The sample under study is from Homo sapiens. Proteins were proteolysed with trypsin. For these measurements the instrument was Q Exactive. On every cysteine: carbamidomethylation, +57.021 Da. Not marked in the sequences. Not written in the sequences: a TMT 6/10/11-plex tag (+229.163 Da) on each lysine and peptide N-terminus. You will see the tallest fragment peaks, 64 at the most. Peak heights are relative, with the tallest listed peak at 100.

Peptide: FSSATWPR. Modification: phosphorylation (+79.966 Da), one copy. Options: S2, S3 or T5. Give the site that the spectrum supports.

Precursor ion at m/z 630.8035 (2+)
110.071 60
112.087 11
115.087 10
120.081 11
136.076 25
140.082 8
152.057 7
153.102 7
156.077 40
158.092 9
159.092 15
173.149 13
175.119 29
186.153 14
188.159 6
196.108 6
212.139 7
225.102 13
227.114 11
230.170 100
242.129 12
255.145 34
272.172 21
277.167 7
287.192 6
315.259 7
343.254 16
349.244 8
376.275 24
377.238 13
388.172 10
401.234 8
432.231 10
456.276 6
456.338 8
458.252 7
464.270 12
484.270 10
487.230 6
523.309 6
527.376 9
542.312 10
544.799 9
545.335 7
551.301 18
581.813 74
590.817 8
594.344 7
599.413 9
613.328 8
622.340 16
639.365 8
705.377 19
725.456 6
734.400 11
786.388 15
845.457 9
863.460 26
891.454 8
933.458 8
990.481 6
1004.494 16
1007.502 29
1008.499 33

Assigned site T5: FSSAT(ph)WPR. Compatible with b3 at 551.301 and b4 at 622.340: T5. Not compatible: S3. The ion evidence from b2 at 464.270, b3 at 551.301 and b4 at 622.340 matches a modified T5 and not a modification on S2.

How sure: 98%
Marked peaks: 175.119 [y1]; 272.172 [y2]; 458.252 [y3]; 377.238 [b1]; 464.270 [b2]; 551.301 [b3]; 622.340 [b4]; 158.092 [y1-NH3]; 255.145 [y2-NH3]; 786.388 [y7-H3PO4]; 705.377 [b5-H3PO4]; 891.454 [b6-H3PO4]; 349.244 [a1]; 523.309 [a3]; 594.344 [a4]; 581.813 [p-H3PO4++]; 112.087 [immonium R-NH3]; 120.081 [immonium F]; 159.092 [immonium W]; 230.170 [cleaved tag]